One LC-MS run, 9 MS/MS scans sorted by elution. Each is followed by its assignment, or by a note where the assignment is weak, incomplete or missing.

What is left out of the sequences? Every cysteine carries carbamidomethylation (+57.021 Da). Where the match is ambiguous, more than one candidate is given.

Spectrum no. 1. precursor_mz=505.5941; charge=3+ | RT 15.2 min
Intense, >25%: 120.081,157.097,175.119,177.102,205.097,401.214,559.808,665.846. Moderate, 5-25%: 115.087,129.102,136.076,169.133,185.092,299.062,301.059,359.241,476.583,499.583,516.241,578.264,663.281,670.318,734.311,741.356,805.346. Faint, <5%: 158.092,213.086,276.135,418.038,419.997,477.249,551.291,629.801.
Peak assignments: y(1) at 175.119, y(9)²⁺ at 559.808, y(11)²⁺ at 665.846, y(12)³⁺ at 476.583, b(2) at 185.092, y(1)-NH3 at 158.092, y(9)-NH3²⁺ at 551.291, a(2) at 157.097, precursor-H2O³⁺ at 499.583, PD internal at 213.086, NSFK internal at 477.249, immonium F at 120.081
Interpretation: SPPDPVRDNSFKR (highly likely)
Probable co-eluting peptide: GFAAM(ox)DPER, charge 2, m/z 505.22; its peaks: b(2) at 205.097, b(3) at 276.135, y(3) at 401.214, y(4) at 516.241, y(5) at 663.281, y(6) at 734.311, y(7) at 805.346

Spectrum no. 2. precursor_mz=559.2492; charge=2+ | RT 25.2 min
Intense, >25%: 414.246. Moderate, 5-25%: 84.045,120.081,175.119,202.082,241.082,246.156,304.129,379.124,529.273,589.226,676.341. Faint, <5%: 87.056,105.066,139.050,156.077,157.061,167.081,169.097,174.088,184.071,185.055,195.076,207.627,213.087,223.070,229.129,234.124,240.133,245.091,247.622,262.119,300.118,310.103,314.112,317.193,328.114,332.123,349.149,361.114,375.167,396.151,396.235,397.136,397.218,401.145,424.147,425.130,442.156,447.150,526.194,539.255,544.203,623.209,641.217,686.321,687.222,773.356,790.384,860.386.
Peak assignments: y(1) at 175.119, y(2) at 246.156, y(3) at 317.193, y(4) at 414.246, y(5) at 529.273, y(6) at 676.341, y(7) at 790.384, b(2) at 241.082, b(3) at 328.114, b(4) at 442.156, b(5) at 589.226, y(2)-NH3 at 229.129, y(4)-H2O at 396.235, y(4)-NH3 at 397.218, y(7)-NH3 at 773.356, y(8)-NH3 at 860.386, b(2)-H2O at 223.070, b(3)-H2O at 310.103, b(4)-H2O at 424.147, b(4)-NH3 at 425.130, b(6)-NH3 at 687.222, a(1) at 84.045, a(2) at 213.087, a(3) at 300.118, PA internal at 169.097, SN-CO internal at 174.088, SN-H2O internal at 184.071, SN internal at 202.082, NF-CO internal at 234.124, PAA internal at 240.133, NF internal at 262.119, SNF internal at 349.149, immonium N at 87.056, immonium F at 120.081
Interpretation: (pyro)-QESNFDPAAR (almost certain)

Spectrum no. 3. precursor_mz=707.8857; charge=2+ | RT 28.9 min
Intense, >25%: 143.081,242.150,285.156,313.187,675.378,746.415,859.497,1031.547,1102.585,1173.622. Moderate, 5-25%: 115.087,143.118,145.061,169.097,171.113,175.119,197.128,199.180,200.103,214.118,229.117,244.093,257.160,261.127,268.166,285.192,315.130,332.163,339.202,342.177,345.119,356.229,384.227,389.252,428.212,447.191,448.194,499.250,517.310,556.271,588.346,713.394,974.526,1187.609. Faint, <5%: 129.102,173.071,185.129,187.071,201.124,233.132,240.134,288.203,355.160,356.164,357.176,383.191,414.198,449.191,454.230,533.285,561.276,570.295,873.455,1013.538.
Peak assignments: y(1) at 175.119, y(2) at 288.203, y(3) at 389.252, y(4) at 517.310, y(5) at 588.346, y(6) at 675.378, y(7) at 746.415, y(8) at 859.497, y(9) at 974.526, y(10) at 1031.547, y(11) at 1102.585, y(12) at 1173.622, b(2) at 143.081, b(3) at 242.150, b(4) at 313.187, b(5) at 384.227, b(7) at 556.271, y(10)-H2O at 1013.538, a(2) at 115.087, a(4) at 285.192, a(5) at 356.229, AV-CO internal at 143.118, AV internal at 171.113, LA internal at 185.129, AQ internal at 200.103, DL-CO internal at 201.124, DL internal at 229.117, AGD internal at 244.093, AAGD internal at 315.130, AGDL internal at 357.176
Interpretation: AAVAAGDLASAQTIR (almost certain)

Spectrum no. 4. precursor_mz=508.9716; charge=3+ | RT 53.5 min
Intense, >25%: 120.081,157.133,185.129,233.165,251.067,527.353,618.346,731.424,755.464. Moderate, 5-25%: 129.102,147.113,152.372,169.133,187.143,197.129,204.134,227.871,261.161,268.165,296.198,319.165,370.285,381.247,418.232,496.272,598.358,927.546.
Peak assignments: y(1) at 147.113, y(2) at 204.134, y(3) at 319.165, y(4) at 418.232, y(6) at 618.346, y(7) at 731.424, y(9) at 927.546, b(2) at 185.129, b(6) at 598.358, y(1)-H2O at 129.102, b(4)-H2O at 381.247, a(2) at 157.133
Interpretation: AILTAQPVLTVVDGK (almost certain)

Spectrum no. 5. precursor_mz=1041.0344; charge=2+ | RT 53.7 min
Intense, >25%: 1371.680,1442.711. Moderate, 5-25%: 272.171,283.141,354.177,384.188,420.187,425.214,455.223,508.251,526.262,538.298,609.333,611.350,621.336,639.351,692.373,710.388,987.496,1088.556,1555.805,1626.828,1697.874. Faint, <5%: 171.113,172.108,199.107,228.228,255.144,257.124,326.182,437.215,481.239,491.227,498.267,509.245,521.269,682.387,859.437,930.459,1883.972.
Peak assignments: y(2) at 272.171, y(8) at 859.437, y(10) at 987.496, y(11) at 1088.556, y(13) at 1371.680, y(14) at 1442.711, y(15) at 1555.805, y(16) at 1626.828, y(17) at 1697.874, b(2) at 199.107, b(4) at 384.188, b(5) at 455.223, b(6) at 526.262, b(7) at 639.351, b(8) at 710.388, y(2)-NH3 at 255.144, y(3)-NH3 at 326.182, y(5)-NH3 at 498.267, b(5)-H2O at 437.215, b(6)-H2O at 508.251, b(6)-NH3 at 509.245, b(7)-H2O at 621.336, b(8)-H2O at 692.373, a(2) at 171.113, a(7) at 611.350, a(8) at 682.387, GQA internal at 257.124, PGQ internal at 283.141, PGQA internal at 354.177, PGQAA internal at 425.214, PGQAAL internal at 538.298
Interpretation: TPGQAALAPWTGAGTWTAAPR (almost certain)

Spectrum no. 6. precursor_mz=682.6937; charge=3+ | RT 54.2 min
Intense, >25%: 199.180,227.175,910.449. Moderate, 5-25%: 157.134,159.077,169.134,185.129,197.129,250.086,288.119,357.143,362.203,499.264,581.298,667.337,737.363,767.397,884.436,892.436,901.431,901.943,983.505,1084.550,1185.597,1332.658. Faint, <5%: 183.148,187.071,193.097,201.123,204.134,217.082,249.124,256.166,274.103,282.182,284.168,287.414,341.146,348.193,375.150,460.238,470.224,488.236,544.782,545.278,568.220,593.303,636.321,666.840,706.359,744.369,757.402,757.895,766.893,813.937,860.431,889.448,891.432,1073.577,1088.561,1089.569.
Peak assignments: y(2) at 204.134, y(4) at 362.203, y(5) at 499.264, y(6) at 636.321, y(7) at 737.363, y(8) at 884.436, y(9) at 983.505, y(10) at 1084.550, y(11) at 1185.597, y(11)²⁺ at 593.303, y(12) at 1332.658, y(12)²⁺ at 666.840, y(14)²⁺ at 766.893, y(17)²⁺ at 910.449, b(2) at 227.175, y(14)-H2O²⁺ at 757.895, y(17)-NH3²⁺ at 901.943, a(2) at 199.180, TG internal at 159.077, GE internal at 187.071, SL internal at 201.123, ES internal at 217.082, FT internal at 249.124, GES internal at 274.103, TGE internal at 288.119, SLF internal at 348.193, TGES internal at 375.150, y(14)²⁺ iso1 at 767.397
Interpretation: LITGESLFTTVFTHHGTGK (almost certain)

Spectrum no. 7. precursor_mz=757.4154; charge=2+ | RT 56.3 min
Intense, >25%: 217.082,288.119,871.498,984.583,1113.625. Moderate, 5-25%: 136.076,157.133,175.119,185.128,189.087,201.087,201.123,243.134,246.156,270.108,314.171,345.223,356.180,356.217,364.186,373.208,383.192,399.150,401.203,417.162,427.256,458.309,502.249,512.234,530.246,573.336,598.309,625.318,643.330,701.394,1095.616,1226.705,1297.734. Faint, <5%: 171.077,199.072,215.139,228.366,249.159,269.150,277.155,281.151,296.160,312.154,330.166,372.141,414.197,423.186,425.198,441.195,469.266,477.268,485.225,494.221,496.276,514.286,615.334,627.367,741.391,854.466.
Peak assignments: y(1) at 175.119, y(2) at 246.156, y(3) at 345.223, y(4) at 458.309, y(5) at 573.336, y(6) at 701.394, y(8) at 871.498, y(9) at 984.583, y(10) at 1113.625, y(11) at 1226.705, b(2) at 217.082, b(3) at 288.119, b(4) at 401.203, b(5) at 530.246, b(6) at 643.330, y(7)-NH3 at 741.391, y(8)-NH3 at 854.466, y(10)-H2O at 1095.616, b(2)-H2O at 199.072, b(3)-H2O at 270.108, b(4)-H2O at 383.192, b(5)-H2O at 512.234, b(6)-H2O at 625.318, a(2) at 189.087, a(4) at 373.208, a(5) at 502.249, a(6) at 615.334, AL-CO internal at 157.133, AL internal at 185.128, EA internal at 201.087, LE-CO internal at 215.139, LE internal at 243.134, EAL-H2O internal at 296.160, EAL internal at 314.171, LEL internal at 356.217, LGQD internal at 414.197, ALEL internal at 427.256
Interpretation: SEALELLGQDIVAR (almost certain)

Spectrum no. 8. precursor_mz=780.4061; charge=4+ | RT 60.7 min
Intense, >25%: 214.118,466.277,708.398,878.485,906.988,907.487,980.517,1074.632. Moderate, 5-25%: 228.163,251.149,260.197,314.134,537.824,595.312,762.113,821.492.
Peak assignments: y(2) at 260.197, y(15)²⁺ at 878.485, y(16)²⁺ at 906.988, y(17)²⁺ at 980.517, b(2) at 214.118, y(16)²⁺ iso1 at 907.487
Interpretation: NVAGIKDASSSEFGPTERPVVGIMTEWIK (about even)

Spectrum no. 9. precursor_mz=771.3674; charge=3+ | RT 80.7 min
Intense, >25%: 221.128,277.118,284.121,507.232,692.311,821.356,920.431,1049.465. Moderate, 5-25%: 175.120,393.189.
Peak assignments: y(1) at 175.120, y(3) at 393.189, y(4) at 507.232, y(6) at 692.311, y(7) at 821.356, y(8) at 920.431, y(9) at 1049.465, FE internal at 277.118, PAD internal at 284.121
Interpretation: SPADLLAFAETFEVENANSMR (highly likely)

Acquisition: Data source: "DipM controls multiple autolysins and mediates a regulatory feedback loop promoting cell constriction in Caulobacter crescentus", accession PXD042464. The sample was prepared from Caulobacter vibrioides. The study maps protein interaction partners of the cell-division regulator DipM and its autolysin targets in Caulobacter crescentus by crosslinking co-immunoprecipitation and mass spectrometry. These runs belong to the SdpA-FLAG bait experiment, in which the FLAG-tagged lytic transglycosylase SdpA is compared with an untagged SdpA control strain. Conditions of this sample: strain: NA1000 derivative; material: cells; extract: anti-FLAG co-immunoprecipitation after formaldehyde crosslinking. Digestion: trypsin. Instrument and fragmentation method: Q Exactive Plus, HCD.